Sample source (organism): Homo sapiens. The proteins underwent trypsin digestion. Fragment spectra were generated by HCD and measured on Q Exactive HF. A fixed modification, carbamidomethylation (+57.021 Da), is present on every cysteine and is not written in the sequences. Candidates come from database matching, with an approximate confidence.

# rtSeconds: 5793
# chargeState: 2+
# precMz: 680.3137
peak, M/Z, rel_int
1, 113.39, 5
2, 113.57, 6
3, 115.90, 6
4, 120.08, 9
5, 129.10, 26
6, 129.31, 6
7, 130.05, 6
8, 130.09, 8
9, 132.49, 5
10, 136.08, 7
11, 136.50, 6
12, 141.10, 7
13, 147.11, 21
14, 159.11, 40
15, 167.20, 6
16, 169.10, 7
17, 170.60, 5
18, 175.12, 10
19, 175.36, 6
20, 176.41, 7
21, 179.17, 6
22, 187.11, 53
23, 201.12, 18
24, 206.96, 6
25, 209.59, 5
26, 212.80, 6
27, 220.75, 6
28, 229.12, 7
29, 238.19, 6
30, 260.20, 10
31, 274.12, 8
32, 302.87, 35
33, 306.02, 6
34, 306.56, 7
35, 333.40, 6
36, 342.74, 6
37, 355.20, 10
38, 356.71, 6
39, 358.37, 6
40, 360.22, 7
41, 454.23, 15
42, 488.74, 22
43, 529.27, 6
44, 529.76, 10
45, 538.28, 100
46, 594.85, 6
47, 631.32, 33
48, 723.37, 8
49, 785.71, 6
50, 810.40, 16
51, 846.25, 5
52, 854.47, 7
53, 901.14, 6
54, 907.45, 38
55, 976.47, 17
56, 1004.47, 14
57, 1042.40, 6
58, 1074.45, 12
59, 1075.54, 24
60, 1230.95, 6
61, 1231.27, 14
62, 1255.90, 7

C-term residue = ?
Lysine, K.

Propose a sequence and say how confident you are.
SVVS(ph)PSSFENVK [very high, 99%]

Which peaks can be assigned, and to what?
ion	m/z
y10-H3PO4^2+	538.28
b2	187.11
a2	159.11
y8	907.45
precursor-H3PO4^2+	631.32
y1-H2O	129.10
y10-H3PO4	1075.54
y9-H3PO4^2+	488.74
y1	147.11
y9-H3PO4	976.47
y7	810.40
y8^2+	454.23
y9	1074.45
b4-H3PO4	355.20
immonium F	120.08
y6	723.37
y1-NH3	130.09
y3	360.22
b2-H2O	169.10

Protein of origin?
Cell division control protein 42 homolog (CDC42, P60953), residues 83 to 94.

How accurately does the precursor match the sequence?
The expected m/z is 680.3132, making the error +0.7 ppm.